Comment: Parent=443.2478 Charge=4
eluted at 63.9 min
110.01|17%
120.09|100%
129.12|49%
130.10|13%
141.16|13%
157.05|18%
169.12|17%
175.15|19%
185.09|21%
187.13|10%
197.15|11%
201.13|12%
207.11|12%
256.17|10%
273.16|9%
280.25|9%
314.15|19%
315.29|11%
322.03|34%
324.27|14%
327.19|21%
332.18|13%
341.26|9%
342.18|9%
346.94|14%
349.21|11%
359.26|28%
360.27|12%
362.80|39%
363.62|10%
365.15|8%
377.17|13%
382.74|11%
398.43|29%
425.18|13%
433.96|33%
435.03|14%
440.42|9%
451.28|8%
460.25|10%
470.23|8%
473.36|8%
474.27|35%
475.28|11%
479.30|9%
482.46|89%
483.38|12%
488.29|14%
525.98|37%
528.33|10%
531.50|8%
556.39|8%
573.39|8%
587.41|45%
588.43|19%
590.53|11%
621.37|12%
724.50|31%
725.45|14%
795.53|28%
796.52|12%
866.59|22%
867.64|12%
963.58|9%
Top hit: LKPSFFSPAAHLDLAR (confidence 0.99)
Matched intensity: 59%; Bond coverage: 10 of 15; From protein: Uncharacterized protein (TGME49_272000, S8GJ76); Protein's organism: Toxoplasma gondii; Precursor neutral mass: 1768.962 Da; Residues the ladder does not order: L1-F5, L14-A15
Annotation: {"y1": 175.15, "y3": 359.26, "y4": 474.27, "y5": 587.41, "y6": 724.50, "y6++": 362.80, "y7": 795.53, "y8": 866.59, "y8++": 433.96, "y9": 963.58, "y9++": 482.46, "y9+++": 322.03, "y10++": 525.98, "b5": 573.39, "b9++": 488.29, "y3-H2O": 341.26, "b5-NH3": 556.39, "b9-H2O++": 479.30, "y7++ or a4": 398.43, "immonium H": 110.01, "immonium F": 120.09, "y4 13C": 475.28, "y5 13C": 588.43, "y6 13C": 725.45, "y7 13C": 796.52, "y8 13C": 867.64}

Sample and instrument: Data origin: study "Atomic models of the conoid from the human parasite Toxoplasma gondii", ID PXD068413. The sample derives from Toxoplasma gondii. The digesting enzyme was trypsin. Instrument used: Orbitrap Eclipse. Fragment m/z values are accurate only to about 0.5.